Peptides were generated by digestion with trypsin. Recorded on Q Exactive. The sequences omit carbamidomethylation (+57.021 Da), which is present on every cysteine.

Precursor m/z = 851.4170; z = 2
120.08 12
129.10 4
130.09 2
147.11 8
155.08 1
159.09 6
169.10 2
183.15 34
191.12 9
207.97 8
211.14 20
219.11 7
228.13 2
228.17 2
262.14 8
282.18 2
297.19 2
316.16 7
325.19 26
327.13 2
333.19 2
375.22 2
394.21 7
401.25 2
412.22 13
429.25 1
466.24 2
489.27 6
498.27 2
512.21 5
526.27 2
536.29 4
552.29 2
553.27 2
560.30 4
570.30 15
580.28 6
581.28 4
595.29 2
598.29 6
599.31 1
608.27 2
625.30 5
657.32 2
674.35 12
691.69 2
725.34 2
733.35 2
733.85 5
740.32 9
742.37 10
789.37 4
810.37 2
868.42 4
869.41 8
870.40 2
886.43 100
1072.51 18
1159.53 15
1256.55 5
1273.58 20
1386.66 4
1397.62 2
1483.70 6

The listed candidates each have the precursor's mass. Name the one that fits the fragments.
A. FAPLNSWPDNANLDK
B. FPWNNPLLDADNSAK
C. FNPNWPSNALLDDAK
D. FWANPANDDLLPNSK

A, sequence FAPLNSWPDNANLDK. Ion matches (b and y): 17 for A, 1 for B, 1 for C and 1 for D.

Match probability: 99%
Identified fragments: 120.08 (F immonium), 129.10 (y1-18), 130.09 (y1-17), 147.11 (y1), 159.09 (W immonium), 169.10 (internal-AP), 183.15 (internal-PL-28), 191.12 (a2), 211.14 (internal-PL), 219.11 (b2), 228.13 (internal-LN), 262.14 (y2), 282.18 (internal-APL), 316.16 (b3), 325.19 (internal-PLN), 327.13 (internal-PDN), 375.22 (y3), 401.25 (a4), 412.22 (internal-PLNS), 429.25 (b4), 489.27 (y4), 512.21 (internal-PDNAN), 526.27 (b5-17), 560.30 (y5), 598.29 (internal-PLNSW), 625.30 (internal-PDNANL), 657.32 (y6-17), 674.35 (y6), 733.35 (y13-18(2+)), 733.85 (y13-17(2+)), 742.37 (y13(2+)), 789.37 (y7), 868.42 (y8-18), 869.41 (y8-17), 886.43 (y8), 1072.51 (y9), 1159.53 (y10), 1256.55 (y11-17), 1273.58 (y11), 1386.66 (y12), 1483.70 (y13)